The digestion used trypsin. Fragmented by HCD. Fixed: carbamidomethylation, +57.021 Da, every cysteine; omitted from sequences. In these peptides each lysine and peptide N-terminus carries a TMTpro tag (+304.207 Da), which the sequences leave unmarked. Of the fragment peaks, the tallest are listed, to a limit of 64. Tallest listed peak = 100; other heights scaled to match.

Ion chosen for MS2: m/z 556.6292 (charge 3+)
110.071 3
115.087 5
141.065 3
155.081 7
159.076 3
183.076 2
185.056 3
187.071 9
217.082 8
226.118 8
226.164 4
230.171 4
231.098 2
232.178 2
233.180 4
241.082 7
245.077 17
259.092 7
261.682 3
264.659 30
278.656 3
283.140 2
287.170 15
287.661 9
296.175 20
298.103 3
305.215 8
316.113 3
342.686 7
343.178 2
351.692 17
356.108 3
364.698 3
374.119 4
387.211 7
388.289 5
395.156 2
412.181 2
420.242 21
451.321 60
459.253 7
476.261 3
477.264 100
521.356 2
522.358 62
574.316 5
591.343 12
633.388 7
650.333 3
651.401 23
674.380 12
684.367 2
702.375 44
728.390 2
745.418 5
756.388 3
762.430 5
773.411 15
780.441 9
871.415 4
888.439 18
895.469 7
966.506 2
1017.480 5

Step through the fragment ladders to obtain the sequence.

The precursor appears at m/z 556.6292 with charge 3+; its neutral mass is 1666.866 Da.

y fragments, read from the C-terminus, starting with one water and one proton (19.018):
y1 451.321: +432.303 = K(+304.21)
y2 522.358: +71.037 = A
y3 651.401: +129.043 = E
y4 780.441: +129.040 = E
y5 895.469: +115.028 = D
y6 966.506: +71.037 = A
Delta (MH+ - last y): 701.37 = a gap that this step does not resolve

b series, reading in from the N-terminus, initial value a proton (1.007):
b1 420.242: +419.235 = D with the terminal +304.21
b2 477.264: +57.022 = G
b3 574.316: +97.052 = P
b4 702.375: +128.059 = Q
b5 773.411: +71.036 = A
b6 888.439: +115.028 = D
b7 1017.480: +129.041 = E
From the final b ion to the full peptide (MH+, water subtracted): 632.38 = a gap that this step does not resolve

Assigned peptide DGPQADEEAK, theoretical mass 1666.866 Da.

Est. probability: 99%
Labelled peaks:
155.08: GP internal
159.08: AD-CO internal
187.07: AD internal
217.08: DE-CO internal
226.12: PQ internal
226.16: y(1)²⁺
231.10: EE-CO internal
241.08: EE-H2O internal
245.08: DE internal
259.09: EE internal
261.68: y(2)²⁺
283.14: GPQ internal
298.10: ADE-H2O internal
305.22: tag ion
316.11: ADE internal
356.11: DEE-H2O internal
374.12: DEE internal
412.18: PQAD internal
420.24: b(1)
451.32: y(1)
459.25: b(2)-H2O
477.26: b(2)
522.36: y(2)
574.32: b(3)
633.39: y(3)-H2O
651.40: y(3)
674.38: a(4)
684.37: b(4)-H2O
702.38: b(4)
745.42: a(5)
756.39: b(5)-NH3
762.43: y(4)-H2O
773.41: b(5)
780.44: y(4)
871.42: b(6)-NH3
888.44: b(6)
895.47: y(5)
966.51: y(6)
1017.48: b(7)